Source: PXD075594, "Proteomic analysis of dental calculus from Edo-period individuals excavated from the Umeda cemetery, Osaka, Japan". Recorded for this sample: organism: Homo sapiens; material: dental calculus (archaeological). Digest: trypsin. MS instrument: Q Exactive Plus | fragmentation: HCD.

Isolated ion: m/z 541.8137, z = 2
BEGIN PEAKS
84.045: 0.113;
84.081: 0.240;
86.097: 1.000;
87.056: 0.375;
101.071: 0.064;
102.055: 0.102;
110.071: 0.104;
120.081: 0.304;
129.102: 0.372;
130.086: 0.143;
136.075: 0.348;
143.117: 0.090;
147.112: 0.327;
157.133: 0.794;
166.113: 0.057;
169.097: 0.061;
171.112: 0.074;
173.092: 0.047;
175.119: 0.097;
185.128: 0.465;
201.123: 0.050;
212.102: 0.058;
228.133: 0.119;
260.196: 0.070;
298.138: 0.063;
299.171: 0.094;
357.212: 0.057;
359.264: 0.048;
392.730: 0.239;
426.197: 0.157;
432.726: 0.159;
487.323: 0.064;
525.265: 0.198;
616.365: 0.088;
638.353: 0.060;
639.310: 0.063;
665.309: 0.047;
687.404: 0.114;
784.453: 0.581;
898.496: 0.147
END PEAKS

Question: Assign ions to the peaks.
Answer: {"immonium E-H2O": 84.045, "immonium K-NH3": 84.081, "immonium L/I": 86.097, "immonium N": 87.056, "immonium Q": 101.071, "immonium E": 102.055, "y1-H2O": 129.102, "y1-NH3": 130.086, "y1": 147.112, "a2": 157.133, "int PA": 169.097, "b2": 185.128, "int NP": 212.102, "int LN": 228.133, "y2": 260.196, "int PAE": 298.138, "b3": 299.171, "y3": 359.264, "y7(2+)": 392.730, "int PAEQ": 426.197, "y4": 487.323, "int PAEQV": 525.265, "y5": 616.365, "int PAEQVI": 638.353, "y6": 687.404, "y7": 784.453, "y8": 898.496}

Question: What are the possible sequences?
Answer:
1. ALNPAEQVIK 99%